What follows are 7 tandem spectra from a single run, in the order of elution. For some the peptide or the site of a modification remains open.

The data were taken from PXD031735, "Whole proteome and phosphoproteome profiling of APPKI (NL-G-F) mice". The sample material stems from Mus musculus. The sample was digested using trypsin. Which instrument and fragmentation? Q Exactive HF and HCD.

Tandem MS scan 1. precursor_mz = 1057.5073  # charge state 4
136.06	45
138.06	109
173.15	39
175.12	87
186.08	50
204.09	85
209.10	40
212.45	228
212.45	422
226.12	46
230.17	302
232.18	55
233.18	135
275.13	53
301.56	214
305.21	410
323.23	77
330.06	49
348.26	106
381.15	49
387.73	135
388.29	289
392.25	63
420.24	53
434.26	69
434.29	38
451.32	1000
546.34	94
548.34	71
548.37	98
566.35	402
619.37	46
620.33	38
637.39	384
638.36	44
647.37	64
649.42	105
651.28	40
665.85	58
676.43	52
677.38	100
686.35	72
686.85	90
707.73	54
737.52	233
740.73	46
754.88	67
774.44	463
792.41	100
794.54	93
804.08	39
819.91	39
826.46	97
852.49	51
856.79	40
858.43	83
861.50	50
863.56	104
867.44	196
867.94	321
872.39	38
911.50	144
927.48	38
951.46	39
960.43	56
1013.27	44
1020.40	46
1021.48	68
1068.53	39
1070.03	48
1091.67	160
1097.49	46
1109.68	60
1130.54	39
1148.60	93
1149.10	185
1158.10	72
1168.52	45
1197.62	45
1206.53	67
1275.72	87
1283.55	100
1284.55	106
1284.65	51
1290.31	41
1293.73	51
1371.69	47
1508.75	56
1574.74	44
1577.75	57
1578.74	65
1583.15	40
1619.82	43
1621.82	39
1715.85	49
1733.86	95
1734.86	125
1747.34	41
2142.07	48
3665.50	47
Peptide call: [+304.2071]-K[+304.2071]GS[+79.9663]LDS[+79.9663]DNDDEK[+304.2071]DPQHSSNATHHADK[+304.2071] isolated at M+2 (prob. 90%) or [+304.2071]-K[+304.2071]GS[+79.9663]LDS[+79.9663]DN[+0.9840]DDEK[+304.2071]DPQHSSNATHHADK[+304.2071] isolated at M+1 (prob. 5%)
Explained intensity: 50%; Cleavages seen: 13 of 25; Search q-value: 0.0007; Protein's organism: Mus musculus; Neutral mass: 4226.000 Da (M+2 peak); Residues whose order the peaks leave open: S3-D10, E11-D13, P14-Q15, N19-T21
Peak assignments (best match): 305.21 tag ion, 387.73 y4^2, 434.29 y1-NH3, 451.32 y1, 546.34 b5-H3PO4^2, 548.34 y2-H2O, 566.35 y2, 619.37 y3-H2O, 637.39 y3, 651.28 internal PQHSSN, 677.38 internal DEK[+304.2071], 686.35 y10^2, 686.85 y10^2 iso1, 737.52 b1, 754.88 y11^2, 774.44 y4, 792.41 internal DDEK[+304.2071], 794.54 b2, 804.08 y16^3, 858.43 y13-H2O^2, 863.56 b3-H3PO4, 867.44 y13^2, 867.94 y13^2 iso1, 911.50 y5, 1091.67 b5-H3PO4, 1197.62 y8, 1284.65 y9, 1371.69 y10, 1508.75 y11, 1715.85 y13-H2O, 1733.86 y13, 1734.86 y13 iso1

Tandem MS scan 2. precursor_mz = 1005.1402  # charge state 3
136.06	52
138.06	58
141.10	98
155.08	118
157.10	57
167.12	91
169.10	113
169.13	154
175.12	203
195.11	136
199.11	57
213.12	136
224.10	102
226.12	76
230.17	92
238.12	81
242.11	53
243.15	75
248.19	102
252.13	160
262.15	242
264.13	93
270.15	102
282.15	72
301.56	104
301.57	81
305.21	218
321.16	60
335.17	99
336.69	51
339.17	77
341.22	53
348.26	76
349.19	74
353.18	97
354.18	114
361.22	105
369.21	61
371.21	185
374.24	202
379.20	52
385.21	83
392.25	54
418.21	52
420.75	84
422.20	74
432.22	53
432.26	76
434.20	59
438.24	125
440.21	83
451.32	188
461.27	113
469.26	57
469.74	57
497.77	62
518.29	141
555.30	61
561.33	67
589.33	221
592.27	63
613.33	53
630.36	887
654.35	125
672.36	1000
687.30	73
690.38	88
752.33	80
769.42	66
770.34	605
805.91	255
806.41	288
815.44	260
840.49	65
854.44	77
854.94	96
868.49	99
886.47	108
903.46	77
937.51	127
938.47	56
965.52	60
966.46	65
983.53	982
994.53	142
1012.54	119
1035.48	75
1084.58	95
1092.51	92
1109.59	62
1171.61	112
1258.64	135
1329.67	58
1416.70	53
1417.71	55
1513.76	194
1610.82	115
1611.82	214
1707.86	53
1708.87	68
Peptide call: [+304.2071]-SS[+79.9663]GAT[+79.9663]PVSGPPPPSASSTPAGQPTAVSR isolated at M+1 (prob. 80%) or [+304.2071]-S[+79.9663]SGAT[+79.9663]PVSGPPPPSASSTPAGQPTAVSR isolated at M+1 (prob. 15%)
Protein's organism: Mus musculus; Neutral mass: 3012.399 Da (M+1 peak)
Peak assignments (best match): 141.10 internal PA-CO, 155.08 internal GP, 167.12 internal PP-CO, 169.10 internal PA, 175.12 y1, 195.11 internal PP, 199.11 internal TP, 224.10 internal SGP-H2O, 226.12 internal QP, 242.11 internal SGP, 252.13 internal GPP, 262.15 y2, 264.13 internal PPS-H2O, 270.15 internal TPA, 282.15 internal PPS, 305.21 tag ion, 339.17 internal SGPP, 349.19 internal GPPP, 353.18 internal PPSA, 354.18 internal PAGQ, 361.22 y3, 369.21 internal PTAV, 379.20 internal PPPS, 392.25 b1, 432.26 y4, 438.24 internal PVSGP, 440.21 internal PPSAS, 461.27 b2-H3PO4, 518.29 b3-H3PO4, 589.33 b4-H3PO4, 613.33 y6-NH3, 630.36 y6, 687.30 b4, 770.34 b5-H3PO4, 805.91 y17^2, 806.41 y17^2 iso1, 815.44 y8, 854.44 y18^2, 854.94 y18^2 iso1, 886.47 y9, 965.52 y10-H2O, 966.46 b7-H3PO4, 983.53 y10, 1084.58 y11, 1171.61 y12, 1258.64 y13, 1329.67 y14, 1416.70 y15, 1417.71 y15 iso1, 1513.76 y16, 1610.82 y17, 1611.82 y17 iso1, 1707.86 y18, 1708.87 y18 iso1

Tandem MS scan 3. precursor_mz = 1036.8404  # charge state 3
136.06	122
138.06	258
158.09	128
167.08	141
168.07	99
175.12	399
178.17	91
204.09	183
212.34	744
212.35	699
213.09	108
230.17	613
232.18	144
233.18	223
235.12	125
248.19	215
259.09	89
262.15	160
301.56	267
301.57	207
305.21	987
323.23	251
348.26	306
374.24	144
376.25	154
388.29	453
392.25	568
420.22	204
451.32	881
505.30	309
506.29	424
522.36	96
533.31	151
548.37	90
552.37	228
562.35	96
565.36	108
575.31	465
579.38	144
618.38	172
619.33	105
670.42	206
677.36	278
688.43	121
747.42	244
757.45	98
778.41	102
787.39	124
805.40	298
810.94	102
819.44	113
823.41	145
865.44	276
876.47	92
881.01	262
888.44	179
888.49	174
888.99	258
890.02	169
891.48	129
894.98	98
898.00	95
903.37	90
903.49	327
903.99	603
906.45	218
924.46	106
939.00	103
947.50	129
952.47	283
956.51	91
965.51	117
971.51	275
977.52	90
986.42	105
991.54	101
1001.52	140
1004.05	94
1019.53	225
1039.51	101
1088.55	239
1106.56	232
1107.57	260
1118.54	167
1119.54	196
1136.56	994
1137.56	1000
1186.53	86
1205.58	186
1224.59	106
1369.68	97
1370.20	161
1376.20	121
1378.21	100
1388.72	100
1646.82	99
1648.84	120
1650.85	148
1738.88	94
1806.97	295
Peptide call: [+304.2071]-SNS[+79.9663]TETLSPAK[+304.2071]S[+79.9663]PSSSTGSIASSR isolated at M+1 (prob. 65%) or [+304.2071]-SNSTETLS[+79.9663]PAK[+304.2071]S[+79.9663]PSSSTGSIASSR isolated at M+1 (prob. 15%) or [+304.2071]-SNST[+79.9663]ETLSPAK[+304.2071]S[+79.9663]PSSSTGSIASSR isolated at M+1 (prob. 5%)
Protein's organism: Mus musculus; Neutral mass: 3107.499 Da (M+1 peak)
Peak assignments (best match): 158.09 y1-NH3, 175.12 y1, 262.15 y2, 305.21 tag ion, 392.25 b1, 420.22 y4, 506.29 b2, 533.31 y5, 575.31 b3-H3PO4, 677.36 y7, 688.43 internal SPAK[+304.2071], 778.41 y8, 805.40 b5-H3PO4, 819.44 y14-H3PO4^2, 865.44 y9, 903.37 b5, 903.49 y16-H3PO4^2, 903.99 y16-H3PO4^2 iso1, 906.45 b6-H3PO4, 952.47 y10, 986.42 b6-H2O, 1019.53 b7-H3PO4, 1039.51 y11, 1106.56 b8-H3PO4, 1107.57 b8-H3PO4 iso1, 1118.54 y12-H2O, 1119.54 y12-H2O iso1, 1136.56 y12, 1137.56 y12 iso1, 1186.53 b8-H2O, 1205.58 y13-H3PO4

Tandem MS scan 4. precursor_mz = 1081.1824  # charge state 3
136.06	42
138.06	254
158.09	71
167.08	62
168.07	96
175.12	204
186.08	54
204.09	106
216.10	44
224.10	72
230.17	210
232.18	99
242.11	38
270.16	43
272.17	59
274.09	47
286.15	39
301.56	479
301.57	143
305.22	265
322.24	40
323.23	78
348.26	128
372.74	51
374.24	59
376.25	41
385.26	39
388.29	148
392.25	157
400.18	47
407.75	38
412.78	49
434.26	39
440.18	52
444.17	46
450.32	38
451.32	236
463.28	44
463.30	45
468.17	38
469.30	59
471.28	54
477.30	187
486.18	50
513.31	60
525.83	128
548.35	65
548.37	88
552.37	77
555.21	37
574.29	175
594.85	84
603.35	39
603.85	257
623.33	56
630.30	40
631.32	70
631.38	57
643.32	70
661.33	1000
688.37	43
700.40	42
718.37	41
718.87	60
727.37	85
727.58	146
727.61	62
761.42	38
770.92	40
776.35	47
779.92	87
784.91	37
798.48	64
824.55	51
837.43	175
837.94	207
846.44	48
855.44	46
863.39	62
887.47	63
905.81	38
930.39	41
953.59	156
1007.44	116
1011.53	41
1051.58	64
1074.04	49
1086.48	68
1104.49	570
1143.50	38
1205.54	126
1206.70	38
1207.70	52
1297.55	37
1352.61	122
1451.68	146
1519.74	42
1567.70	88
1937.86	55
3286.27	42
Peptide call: [+304.2071]-SK[+304.2071]EPSS[+79.9663]PGTDDVFTPGSSDSPSSQR isolated at M+1 (prob. 75%) or [+304.2071]-SK[+304.2071]EPS[+79.9663]SPGTDDVFTPGSSDSPSSQR isolated at M+1 (prob. 25%)
Protein's organism: Mus musculus; Neutral mass: 3240.525 Da (M+1 peak)
Peak assignments (best match): 158.09 y1-NH3, 175.12 y1, 224.10 internal PGS-H2O, 242.11 internal PGS, 286.15 y2-NH3, 305.22 tag ion, 392.25 b1, 400.18 internal PSSQ, 412.78 b2^2, 444.17 internal PGSSD, 477.30 b3^2, 486.18 internal PGTDD, 525.83 b4^2, 574.29 y5, 603.85 b6-H3PO4^2, 643.32 y6-H2O, 661.33 y6, 776.35 y7, 824.55 b2, 846.44 b11-H3PO4^2, 863.39 y8, 953.59 b3, 1007.44 y10, 1086.48 y11-H2O, 1104.49 y11, 1205.54 y12, 1206.70 b6-H3PO4, 1207.70 b6-H3PO4 iso1, 1352.61 y13, 1451.68 y14

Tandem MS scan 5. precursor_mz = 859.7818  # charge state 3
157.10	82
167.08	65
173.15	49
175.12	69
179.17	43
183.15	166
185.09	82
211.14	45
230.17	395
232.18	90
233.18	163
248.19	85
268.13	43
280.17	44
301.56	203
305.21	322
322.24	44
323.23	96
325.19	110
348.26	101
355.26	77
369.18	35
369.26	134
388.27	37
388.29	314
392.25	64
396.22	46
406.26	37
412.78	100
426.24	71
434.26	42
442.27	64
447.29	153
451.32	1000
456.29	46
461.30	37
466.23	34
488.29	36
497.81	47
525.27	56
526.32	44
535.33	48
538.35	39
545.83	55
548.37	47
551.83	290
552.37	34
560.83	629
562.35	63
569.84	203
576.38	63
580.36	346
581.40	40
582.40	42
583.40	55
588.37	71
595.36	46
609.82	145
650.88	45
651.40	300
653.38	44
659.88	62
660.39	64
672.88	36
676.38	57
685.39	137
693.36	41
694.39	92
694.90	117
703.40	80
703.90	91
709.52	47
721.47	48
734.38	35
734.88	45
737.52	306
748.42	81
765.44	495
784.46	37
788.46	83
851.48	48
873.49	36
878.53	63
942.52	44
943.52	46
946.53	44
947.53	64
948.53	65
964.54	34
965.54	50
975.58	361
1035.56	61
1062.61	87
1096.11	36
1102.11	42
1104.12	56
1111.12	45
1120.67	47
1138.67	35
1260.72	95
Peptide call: [+304.2071]-K[+304.2071]SS[+79.9663]TGS[+79.9663]PTSPINAEK[+304.2071] isolated at M+1 (prob. 70%) or [+304.2071]-K[+304.2071]SST[+79.9663]GS[+79.9663]PTSPINAEK[+304.2071] isolated at M+1 (prob. 20%)
Neutral mass: 2576.324 Da (M+1 peak)
Peak assignments (best match): 305.21 tag ion, 325.19 internal PIN, 369.26 b1^2, 396.22 internal PINA, 412.78 b2^2, 447.29 b3-H3PO4^2, 451.32 y1, 488.29 y6^2, 497.81 b4-H3PO4^2, 525.27 internal PINAE, 526.32 b5-H3PO4^2, 562.35 y2-H2O, 580.36 y2, 609.82 b6-H3PO4^2, 651.40 y3, 709.52 a1, 737.52 b1, 748.42 y4-NH3, 765.44 y4, 878.53 y5, 975.58 y6, 1062.61 y7, 1260.72 y9

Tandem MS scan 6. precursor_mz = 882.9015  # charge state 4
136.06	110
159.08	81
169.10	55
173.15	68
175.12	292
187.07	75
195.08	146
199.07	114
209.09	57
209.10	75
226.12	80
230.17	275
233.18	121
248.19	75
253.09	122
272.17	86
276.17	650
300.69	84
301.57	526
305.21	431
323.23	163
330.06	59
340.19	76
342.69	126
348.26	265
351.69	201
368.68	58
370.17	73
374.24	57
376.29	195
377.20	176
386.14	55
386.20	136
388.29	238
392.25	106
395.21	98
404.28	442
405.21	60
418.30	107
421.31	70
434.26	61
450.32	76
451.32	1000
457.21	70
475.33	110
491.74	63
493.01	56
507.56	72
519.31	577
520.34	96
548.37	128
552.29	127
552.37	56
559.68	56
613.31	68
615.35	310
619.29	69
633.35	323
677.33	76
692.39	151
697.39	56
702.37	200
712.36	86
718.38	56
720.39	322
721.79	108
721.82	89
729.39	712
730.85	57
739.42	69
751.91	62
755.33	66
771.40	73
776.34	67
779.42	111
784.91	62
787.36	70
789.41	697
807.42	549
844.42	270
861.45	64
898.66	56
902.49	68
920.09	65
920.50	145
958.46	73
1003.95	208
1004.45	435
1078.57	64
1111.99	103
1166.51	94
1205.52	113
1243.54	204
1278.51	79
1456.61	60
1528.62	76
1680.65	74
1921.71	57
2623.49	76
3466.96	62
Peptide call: [+304.2071]-VDNSSLTGESEPQTRSPDC[+57.0215]T[+79.9663]HDNPLETR isolated at M+2 (prob. 30%) or [+304.2071]-VDNSSLTGESEPQTRS[+79.9663]PDC[+57.0215]THDNPLETR isolated at M+2 (prob. 25%) or [+304.2071]-VDNSSLTGES[+79.9663]EPQTRSPDC[+57.0215]THDNPLETR isolated at M+2 (prob. 20%) or [+304.2071]-VDNSSLTGESEPQT[+79.9663]RSPDC[+57.0215]THDNPLETR isolated at M+2 (prob. 10%)
Protein's organism: Mus musculus; Neutral mass: 3527.577 Da (M+2 peak)
Peak assignments (best match): 175.12 y1, 276.17 y2, 305.21 tag ion, 340.19 internal PLE, 376.29 a1, 404.28 b1, 405.21 y3, 519.31 b2, 615.35 y5, 633.35 b3, 692.39 a4, 702.37 b4-H2O, 712.36 y6-NH3, 720.39 b4, 729.39 y6, 779.42 a5, 789.41 b5-H2O, 807.42 b5, 844.42 y7, 902.49 b6-H2O, 920.50 b6, 1078.57 b8, 1456.61 b23^2

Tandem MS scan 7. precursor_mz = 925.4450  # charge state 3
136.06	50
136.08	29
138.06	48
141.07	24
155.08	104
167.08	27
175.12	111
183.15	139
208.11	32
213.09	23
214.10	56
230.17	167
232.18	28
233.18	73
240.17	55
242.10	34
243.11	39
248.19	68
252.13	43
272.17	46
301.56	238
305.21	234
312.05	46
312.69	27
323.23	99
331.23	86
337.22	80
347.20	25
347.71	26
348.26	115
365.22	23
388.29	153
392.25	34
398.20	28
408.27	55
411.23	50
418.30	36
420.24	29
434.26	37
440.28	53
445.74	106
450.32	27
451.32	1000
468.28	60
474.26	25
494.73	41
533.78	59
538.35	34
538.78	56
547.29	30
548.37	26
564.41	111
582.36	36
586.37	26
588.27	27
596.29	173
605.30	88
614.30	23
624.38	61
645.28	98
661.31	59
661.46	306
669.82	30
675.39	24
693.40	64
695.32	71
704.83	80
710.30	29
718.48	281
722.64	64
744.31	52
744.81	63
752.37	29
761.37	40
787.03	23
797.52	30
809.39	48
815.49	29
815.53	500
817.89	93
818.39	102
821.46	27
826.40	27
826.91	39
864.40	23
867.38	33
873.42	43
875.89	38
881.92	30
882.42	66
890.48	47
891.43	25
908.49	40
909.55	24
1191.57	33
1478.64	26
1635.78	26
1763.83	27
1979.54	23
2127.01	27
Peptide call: [+304.2071]-YRS[+79.9663]QSGEDES[+79.9663]LNQPGPIK[+304.2071] isolated at M+1 (prob. 80%) or [+304.2071]-YRS[+79.9663]QS[+79.9663]GEDESLNQPGPIK[+304.2071] isolated at M+1 (prob. 20%)
Protein's organism: Mus musculus; Neutral mass: 2773.313 Da (M+1 peak)
Peak assignments (best match): 136.08 imm(Y), 155.08 internal PG, 243.11 internal NQ, 252.13 internal PGP, 305.21 tag ion, 312.69 b2^2, 331.23 y3^2, 347.20 b3-H3PO4^2, 347.71 b3-H3PO4^2 iso1, 365.22 internal PGPI, 408.27 y5^2, 411.23 b4-H3PO4^2, 440.28 a1, 451.32 y1, 468.28 b1, 494.73 b5-H2O^2, 564.41 y2, 605.30 b8-H3PO4^2, 624.38 b2, 645.28 b8-H2O^2, 661.46 y3, 669.82 b9-H3PO4^2, 693.40 b3-H3PO4, 718.48 y4, 815.53 y5, 821.46 b4-H3PO4, 908.49 b5-H3PO4